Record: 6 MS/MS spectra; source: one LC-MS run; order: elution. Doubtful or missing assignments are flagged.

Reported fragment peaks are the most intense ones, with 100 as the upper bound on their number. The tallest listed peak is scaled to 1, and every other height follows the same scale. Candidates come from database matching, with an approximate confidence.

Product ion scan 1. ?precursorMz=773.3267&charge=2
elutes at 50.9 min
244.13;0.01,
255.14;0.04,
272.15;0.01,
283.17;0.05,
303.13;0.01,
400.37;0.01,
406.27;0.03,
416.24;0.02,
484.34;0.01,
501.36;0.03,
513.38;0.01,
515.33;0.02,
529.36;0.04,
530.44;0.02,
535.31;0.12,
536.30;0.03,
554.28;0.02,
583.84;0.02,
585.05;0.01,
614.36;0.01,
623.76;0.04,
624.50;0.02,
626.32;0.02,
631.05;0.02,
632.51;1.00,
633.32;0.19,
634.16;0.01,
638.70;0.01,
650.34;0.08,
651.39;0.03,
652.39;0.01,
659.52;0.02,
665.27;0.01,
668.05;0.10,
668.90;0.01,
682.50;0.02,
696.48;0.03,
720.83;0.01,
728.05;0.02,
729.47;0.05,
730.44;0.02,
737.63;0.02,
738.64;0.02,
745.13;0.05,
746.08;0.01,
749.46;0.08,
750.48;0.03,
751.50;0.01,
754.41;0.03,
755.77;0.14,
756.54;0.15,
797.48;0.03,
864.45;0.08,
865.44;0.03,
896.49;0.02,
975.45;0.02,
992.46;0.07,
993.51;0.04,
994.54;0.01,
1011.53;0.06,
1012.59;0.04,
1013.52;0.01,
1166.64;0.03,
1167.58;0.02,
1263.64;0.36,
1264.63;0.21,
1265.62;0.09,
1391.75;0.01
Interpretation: GPGAPC[Propionamide]QDVDEC[Carbamidomethyl]AR 0.90
Formula: C60H96N20O24S2
Calculated monoisotopic mass: 1544.6348 Da
Precursor mass error: +2.6 ppm
Protein match: Latent-transforming growth factor beta-binding protein 4 (LTBP4, Q8N2S1)
Organism: Homo sapiens
Neutral mass: 1544.639 Da
Peak assignments: a4 = 255.14 | b4 = 283.17 | y3 = 406.27 | y4 = 535.31 | y10++ = 632.51 | y5 = 650.34 | y5 iso1 = 651.39 | y11++ = 668.05 | y12++ = 696.48 | y13++ = 745.13 | y6 = 749.46 | y6 iso1 = 750.48 | b8 = 797.48 | y7 = 864.45 | y7 iso1 = 865.44 | b9 = 896.49 | y8 = 992.46 | b10 = 1011.53 | b10 iso1 = 1012.59 | y9 = 1166.64 | y9 iso1 = 1167.58 | y10 = 1263.64 | y10 iso1 = 1264.63

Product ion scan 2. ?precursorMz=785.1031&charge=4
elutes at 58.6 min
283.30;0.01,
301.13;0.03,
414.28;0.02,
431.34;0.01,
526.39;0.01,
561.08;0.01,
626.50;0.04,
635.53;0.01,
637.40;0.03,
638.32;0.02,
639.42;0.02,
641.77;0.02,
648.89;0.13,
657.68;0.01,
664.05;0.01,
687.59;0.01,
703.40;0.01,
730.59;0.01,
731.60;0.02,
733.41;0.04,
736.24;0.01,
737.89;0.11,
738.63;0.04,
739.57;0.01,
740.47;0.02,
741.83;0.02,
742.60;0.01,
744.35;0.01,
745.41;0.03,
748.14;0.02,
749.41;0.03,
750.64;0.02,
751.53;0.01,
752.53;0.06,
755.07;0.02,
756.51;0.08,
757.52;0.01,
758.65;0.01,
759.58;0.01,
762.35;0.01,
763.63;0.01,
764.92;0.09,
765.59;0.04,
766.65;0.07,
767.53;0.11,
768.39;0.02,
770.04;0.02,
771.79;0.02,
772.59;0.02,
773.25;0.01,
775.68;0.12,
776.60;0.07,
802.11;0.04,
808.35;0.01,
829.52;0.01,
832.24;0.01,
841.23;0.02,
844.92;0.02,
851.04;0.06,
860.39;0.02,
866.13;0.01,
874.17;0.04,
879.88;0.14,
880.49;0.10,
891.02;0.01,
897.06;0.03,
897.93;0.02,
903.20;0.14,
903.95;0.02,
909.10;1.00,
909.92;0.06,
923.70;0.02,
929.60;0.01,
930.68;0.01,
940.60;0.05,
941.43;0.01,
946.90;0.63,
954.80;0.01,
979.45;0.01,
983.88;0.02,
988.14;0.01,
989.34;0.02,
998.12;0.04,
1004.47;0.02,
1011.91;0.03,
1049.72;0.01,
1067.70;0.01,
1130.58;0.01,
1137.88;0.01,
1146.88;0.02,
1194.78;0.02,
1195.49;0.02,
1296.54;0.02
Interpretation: N[Deamidated]GQISSEEPKQEEEREQGSDEISHHEK 0.85; or other 0.15
Formula: C126H197N39O55
Calculated monoisotopic mass: 3136.3817 Da
Precursor mass error: +0.5 ppm
Protein match: Caldesmon (CALD1, Q05682)
Organism: Homo sapiens
Neutral mass: 3136.383 Da
Peak assignments: b3 = 301.13 | y5 = 637.40 | y6-NH3 = 733.41 | y19+++ = 764.92 | y13-H2O++ = 767.53 | y14++ = 841.23 | y22+++ = 879.88 | y23+++ or b24+++ = 909.10 | y24+++ = 946.90 | b21++ = 1194.78

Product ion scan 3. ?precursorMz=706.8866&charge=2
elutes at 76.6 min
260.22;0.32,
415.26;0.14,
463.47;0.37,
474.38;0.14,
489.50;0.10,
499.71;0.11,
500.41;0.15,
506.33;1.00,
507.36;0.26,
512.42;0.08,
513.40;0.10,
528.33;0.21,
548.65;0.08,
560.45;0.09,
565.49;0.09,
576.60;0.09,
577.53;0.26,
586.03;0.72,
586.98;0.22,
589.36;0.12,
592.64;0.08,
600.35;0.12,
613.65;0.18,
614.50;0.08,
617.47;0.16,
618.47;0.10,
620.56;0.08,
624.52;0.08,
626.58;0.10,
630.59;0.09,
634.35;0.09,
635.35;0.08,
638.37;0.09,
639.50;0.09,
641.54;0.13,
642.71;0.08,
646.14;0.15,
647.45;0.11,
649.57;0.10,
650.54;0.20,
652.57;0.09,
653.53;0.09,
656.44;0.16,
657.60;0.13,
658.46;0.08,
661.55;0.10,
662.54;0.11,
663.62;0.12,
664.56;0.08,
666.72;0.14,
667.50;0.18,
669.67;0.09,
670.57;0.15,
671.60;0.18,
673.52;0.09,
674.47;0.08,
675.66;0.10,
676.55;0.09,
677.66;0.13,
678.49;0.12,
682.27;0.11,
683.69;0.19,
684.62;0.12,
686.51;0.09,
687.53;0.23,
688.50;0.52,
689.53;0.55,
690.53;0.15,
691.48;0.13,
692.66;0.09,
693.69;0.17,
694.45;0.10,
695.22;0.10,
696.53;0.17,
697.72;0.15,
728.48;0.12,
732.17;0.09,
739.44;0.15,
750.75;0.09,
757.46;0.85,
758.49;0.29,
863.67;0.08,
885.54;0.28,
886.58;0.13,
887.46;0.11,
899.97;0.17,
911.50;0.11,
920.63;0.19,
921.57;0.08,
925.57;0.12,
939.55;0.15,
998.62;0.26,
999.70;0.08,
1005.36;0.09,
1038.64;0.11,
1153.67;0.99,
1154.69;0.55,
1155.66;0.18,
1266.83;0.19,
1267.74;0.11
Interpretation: LEGDLKGPEVDIK 0.80; or other 0.20
Neutral mass: 1411.759 Da
Peak assignments: y2 = 260.22 | b4 = 415.26 | y4 = 474.38 | b5 = 528.33 | y11++ = 586.03 | b6-H2O = 638.37 | y12++ = 650.54 | b6 = 656.44 | y7-H2O = 739.44 | y7 = 757.46 | y7 iso1 = 758.49 | y8 = 885.54 | y8 iso1 = 886.58 | b9 = 939.55 | y9 = 998.62 | y9 iso1 = 999.70 | b10 = 1038.64 | b11 = 1153.67 | b11 iso1 = 1154.69

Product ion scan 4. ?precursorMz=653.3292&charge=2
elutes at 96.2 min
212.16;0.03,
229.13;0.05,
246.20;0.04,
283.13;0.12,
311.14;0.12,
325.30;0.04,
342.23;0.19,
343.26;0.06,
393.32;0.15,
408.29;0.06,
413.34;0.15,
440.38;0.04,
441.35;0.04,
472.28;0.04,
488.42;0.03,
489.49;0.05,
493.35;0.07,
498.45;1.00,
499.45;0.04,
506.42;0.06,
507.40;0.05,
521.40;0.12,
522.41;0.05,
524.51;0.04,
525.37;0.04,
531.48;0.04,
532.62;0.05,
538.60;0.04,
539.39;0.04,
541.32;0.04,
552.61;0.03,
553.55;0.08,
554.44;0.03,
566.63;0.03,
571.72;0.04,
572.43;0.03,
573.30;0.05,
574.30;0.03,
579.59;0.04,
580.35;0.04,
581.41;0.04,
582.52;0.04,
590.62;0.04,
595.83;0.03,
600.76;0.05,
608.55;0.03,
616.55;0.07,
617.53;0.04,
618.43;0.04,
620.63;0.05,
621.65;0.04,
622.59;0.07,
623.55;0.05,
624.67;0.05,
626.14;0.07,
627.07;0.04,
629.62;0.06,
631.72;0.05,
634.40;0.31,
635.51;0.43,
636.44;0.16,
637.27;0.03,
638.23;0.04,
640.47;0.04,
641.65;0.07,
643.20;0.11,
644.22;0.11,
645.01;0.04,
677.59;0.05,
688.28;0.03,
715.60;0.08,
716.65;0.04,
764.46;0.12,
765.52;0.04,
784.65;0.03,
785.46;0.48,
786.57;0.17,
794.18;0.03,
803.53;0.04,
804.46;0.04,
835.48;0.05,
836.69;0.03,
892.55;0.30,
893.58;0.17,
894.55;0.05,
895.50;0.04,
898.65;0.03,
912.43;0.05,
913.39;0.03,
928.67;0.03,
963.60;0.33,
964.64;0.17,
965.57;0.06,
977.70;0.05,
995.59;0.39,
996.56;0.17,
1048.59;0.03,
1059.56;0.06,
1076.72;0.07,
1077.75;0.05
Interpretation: NNLAGAEELFAR as its M+1 isotope 0.35; or other 0.65
Neutral mass: 1304.644 Da (M+1 peak)
Peak assignments: b2-NH3 = 212.16 | y2 = 246.20 | b3-NH3 = 325.30 | b3 = 342.23 | y3 = 393.32 | b4 = 413.34 | y4-H2O = 488.42 | y4 = 506.42 | b6 = 541.32 | y5 = 635.51 | y5 iso1 = 636.44 | y6 = 764.46 | y6 iso1 = 765.52 | y7 = 835.48 | y8 = 892.55 | y8 iso1 = 893.58 | y9 = 963.60 | y9 iso1 = 964.64 | b10 = 1059.56 | y10 = 1076.72 | y10 iso1 = 1077.75

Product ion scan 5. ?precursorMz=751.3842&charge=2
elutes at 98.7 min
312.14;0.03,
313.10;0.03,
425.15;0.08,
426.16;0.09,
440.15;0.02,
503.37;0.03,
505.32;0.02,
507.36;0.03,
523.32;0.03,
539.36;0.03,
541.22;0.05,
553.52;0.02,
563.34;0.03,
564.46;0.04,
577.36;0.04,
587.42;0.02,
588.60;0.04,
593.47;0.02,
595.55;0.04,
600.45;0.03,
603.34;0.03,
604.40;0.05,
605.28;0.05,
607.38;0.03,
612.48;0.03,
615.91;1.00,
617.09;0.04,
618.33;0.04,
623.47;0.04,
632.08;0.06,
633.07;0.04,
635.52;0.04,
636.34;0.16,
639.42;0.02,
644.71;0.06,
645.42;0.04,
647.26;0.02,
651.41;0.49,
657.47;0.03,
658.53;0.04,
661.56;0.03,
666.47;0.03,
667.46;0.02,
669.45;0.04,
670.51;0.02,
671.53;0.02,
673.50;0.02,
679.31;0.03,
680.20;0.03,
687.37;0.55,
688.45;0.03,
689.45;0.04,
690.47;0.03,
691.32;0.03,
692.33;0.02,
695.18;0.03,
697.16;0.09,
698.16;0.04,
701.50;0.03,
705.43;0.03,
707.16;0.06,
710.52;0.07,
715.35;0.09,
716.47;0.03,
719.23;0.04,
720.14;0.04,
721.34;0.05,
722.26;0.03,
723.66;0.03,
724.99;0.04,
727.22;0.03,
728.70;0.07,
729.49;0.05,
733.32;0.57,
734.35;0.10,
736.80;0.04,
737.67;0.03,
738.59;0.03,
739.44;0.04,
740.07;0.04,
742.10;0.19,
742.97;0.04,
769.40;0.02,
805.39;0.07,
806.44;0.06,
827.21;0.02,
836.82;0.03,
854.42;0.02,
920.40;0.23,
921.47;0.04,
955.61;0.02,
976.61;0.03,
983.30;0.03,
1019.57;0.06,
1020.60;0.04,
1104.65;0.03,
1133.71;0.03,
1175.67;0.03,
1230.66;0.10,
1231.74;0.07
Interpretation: ISAPNVDFN[Deamidated]LEGPK 0.75; or other 0.25
Neutral mass: 1500.754 Da
Peak assignments: y11++ = 615.91 | y12++ = 651.41 | b7-H2O = 679.31 | b7 = 697.16 | b7 iso1 = 698.16 | prec-H2O++ = 742.10 | y7 = 805.39 | y8 = 920.40 | y8 iso1 = 921.47 | y9 = 1019.57 | y9 iso1 = 1020.60 | y11 = 1230.66 | y11 iso1 = 1231.74

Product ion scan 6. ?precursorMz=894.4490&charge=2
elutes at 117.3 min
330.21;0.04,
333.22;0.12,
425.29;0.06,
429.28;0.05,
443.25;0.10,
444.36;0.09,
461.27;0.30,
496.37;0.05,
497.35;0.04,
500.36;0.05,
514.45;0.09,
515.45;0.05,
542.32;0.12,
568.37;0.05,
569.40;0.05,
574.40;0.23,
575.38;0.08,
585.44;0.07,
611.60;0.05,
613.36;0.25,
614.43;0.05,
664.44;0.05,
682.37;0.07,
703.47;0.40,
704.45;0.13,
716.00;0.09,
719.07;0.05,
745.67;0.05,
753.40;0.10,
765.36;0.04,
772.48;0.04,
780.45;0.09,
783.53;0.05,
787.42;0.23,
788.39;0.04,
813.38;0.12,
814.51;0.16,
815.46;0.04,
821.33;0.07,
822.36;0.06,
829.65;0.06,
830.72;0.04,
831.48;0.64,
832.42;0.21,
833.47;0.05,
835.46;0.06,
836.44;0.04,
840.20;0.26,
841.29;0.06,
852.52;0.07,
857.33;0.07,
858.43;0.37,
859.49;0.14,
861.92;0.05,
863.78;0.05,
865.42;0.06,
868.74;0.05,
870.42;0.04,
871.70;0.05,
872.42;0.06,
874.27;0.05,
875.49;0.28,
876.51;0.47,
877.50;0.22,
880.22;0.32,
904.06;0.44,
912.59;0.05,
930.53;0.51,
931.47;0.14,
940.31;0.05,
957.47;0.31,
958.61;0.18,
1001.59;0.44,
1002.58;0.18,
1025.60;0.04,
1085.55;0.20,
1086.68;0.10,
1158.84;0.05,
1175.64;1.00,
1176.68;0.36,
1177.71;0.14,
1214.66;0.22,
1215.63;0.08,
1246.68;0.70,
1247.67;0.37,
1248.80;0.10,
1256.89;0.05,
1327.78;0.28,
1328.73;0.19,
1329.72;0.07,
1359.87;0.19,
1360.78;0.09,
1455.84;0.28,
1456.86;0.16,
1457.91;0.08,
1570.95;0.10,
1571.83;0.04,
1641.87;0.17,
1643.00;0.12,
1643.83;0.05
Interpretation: VEEALAC[Propionamide]AVQELQDAK 0.90
Formula: C75H126N20O28S
Calculated monoisotopic mass: 1786.8771 Da
Precursor mass error: +3.5 ppm
Protein match: FYVE and coiled-coil domain-containing protein 1 (FYCO1, Q9BQS8)
Organism: Homo sapiens
Neutral mass: 1786.883 Da
Peak assignments: a3 = 330.21 | y3 = 333.22 | b4 = 429.28 | y4-H2O = 443.25 | y4 = 461.27 | a5 = 514.45 | b5 = 542.32 | y5 = 574.40 | y5 iso1 = 575.38 | a6 = 585.44 | b6 = 613.36 | b6 iso1 = 614.43 | y6 = 703.47 | y6 iso1 = 704.45 | y13++ = 716.00 | y14++ = 780.45 | b7 = 787.42 | b7 iso1 = 788.39 | y7-H2O = 813.38 | y7-NH3 = 814.51 | y7-NH3 iso1 = 815.46 | y7 = 831.48 | y7 iso1 = 832.42 | b8 = 858.43 | b8 iso1 = 859.49 | y8-H2O = 912.59 | y8 = 930.53 | y8 iso1 = 931.47 | b9 = 957.47 | b9 iso1 = 958.61 | y9 = 1001.59 | y9 iso1 = 1002.58 | b10 = 1085.55 | b10 iso1 = 1086.68 | y10 = 1175.64 | y10 iso1 = 1176.68 | b11 = 1214.66 | b11 iso1 = 1215.63 | y11 = 1246.68 | y11 iso1 = 1247.67 | b12 = 1327.78 | b12 iso1 = 1328.73 | y12 = 1359.87 | y12 iso1 = 1360.78 | b13 = 1455.84 | b13 iso1 = 1456.86 | b14 = 1570.95 | b14 iso1 = 1571.83 | b15 = 1641.87 | b15 iso1 = 1643.00

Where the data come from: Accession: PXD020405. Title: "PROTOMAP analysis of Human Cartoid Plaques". In terms of species, the sample is from Homo sapiens. The study compares the proteome of ruptured (ulcerated) regions of human carotid atherosclerotic plaques with stable plaque tissue from the same specimens, using the PROTOMAP approach. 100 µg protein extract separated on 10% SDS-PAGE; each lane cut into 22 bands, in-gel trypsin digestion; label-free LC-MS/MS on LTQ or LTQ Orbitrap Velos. Recorded for this sample: material: carotid atherosclerotic plaque tissue; clinical group: carotid atherosclerosis; method: SDS-PAGE in-gel tryptic digest, label-free LC-MS/MS; fraction: gel band 2. Enzymatic digestion was performed using trypsin. These are CID spectra. MS2 resolution: low (0.5 m/z tolerance).